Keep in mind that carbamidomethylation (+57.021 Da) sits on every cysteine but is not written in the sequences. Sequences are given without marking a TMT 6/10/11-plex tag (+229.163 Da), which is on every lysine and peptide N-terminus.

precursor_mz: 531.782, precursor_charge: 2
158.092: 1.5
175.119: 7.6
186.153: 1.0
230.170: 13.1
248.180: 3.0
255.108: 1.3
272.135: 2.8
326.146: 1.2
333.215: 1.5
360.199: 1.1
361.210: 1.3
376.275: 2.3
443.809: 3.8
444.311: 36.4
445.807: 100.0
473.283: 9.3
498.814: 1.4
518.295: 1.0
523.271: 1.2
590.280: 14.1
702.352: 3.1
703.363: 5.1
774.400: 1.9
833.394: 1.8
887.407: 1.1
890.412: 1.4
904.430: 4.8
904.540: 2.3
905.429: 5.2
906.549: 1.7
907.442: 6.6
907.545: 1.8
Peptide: MGGDIANR, probability 99%
Mods: only the fixed ones; Formula: C40[13C]4H76N13[15N]O14S; Calculated mass: 1061.5491 Da; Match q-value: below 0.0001; Neutral mass: 1061.549 Da; Order not fixed by the main ion series: G2-D4
Fragment ions: y1 at 175.119, y3 at 360.199, y4 at 473.283, y7 at 702.352, b1 at 361.210, b4 at 590.280, b5 at 703.363, b6 at 774.400, y1-NH3 at 158.092, y2-NH3 at 272.135, a1 at 333.215, precursor-NH3++ at 523.271, whole tag at 230.170

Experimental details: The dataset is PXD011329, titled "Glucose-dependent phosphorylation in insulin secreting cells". Material from Rattus norvegicus was analysed. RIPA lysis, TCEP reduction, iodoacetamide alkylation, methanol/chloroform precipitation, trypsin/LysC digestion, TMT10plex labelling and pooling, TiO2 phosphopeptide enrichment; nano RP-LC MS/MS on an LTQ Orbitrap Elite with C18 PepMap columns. Sample details: strain: INS-1E; material: cell lysate; medium: Krebs-Ringer bicarbonate HEPES buffer; multiplexed conditions: high glucose 16.7 mM and low glucose 2.5 mM at 5, 30 and 60 min. Enzyme: trypsin. Acquisition instrument: LTQ Orbitrap Elite.